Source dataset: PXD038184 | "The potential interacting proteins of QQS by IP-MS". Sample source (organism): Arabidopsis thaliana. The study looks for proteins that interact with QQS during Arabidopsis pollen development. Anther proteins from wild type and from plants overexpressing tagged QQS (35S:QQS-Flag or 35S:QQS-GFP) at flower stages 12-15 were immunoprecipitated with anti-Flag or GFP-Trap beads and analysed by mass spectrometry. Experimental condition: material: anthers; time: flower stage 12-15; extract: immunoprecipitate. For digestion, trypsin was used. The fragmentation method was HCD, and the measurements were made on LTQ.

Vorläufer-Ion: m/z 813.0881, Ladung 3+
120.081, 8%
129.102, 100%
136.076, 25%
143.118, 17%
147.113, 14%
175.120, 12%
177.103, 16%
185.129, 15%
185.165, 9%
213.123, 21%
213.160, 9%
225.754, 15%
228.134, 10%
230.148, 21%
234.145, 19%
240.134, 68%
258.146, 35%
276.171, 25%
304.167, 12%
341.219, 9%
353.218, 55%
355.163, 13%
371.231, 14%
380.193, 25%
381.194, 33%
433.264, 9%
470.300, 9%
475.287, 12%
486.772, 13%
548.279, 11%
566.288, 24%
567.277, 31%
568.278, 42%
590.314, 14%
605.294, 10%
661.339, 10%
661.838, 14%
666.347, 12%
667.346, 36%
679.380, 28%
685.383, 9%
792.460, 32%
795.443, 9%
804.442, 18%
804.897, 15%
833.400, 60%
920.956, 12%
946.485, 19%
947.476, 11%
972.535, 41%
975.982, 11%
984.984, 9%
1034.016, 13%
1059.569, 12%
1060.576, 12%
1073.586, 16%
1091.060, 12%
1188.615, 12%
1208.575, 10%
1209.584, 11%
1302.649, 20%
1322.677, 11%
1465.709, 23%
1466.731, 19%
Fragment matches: 147.113 (y1+ +K); 475.287 (y4+ +KAE); 590.314 (y5+ +D); 804.442 (y7+ +TI); 486.772 (y9++ +PA); 1073.586 (y10+ +T); 1188.615 (y11+ +D); 1302.649 (y12+ +N); 1034.016 (y19++); 258.146 (b2+ +(+57.02)-VT); 371.231 (b3+ +I); 470.300 (b4+ +V); 685.383 (b6+ +QS); 972.535 (b9+ +STV); 1465.709 (b13+); 975.982 (y18-NH3++); 240.134 (b2-H2O+); 353.218 (b3-H2O+); 129.102 (a1+); 230.148 (a2+); 185.165 (internal-IV-CO); 213.160 (internal-IV); 228.134 (internal-VQ); 341.219 (internal-IVQ); 136.076 (immonium Y)
Proposed peptides:
  (+57.02)-VTIVQSSTVYNDTPATIDKAEK [speculative]
  (+57.02)-VTIVQSSTVYNDTPATLDKAEK [speculative]
I/L variants: identical fragment masses.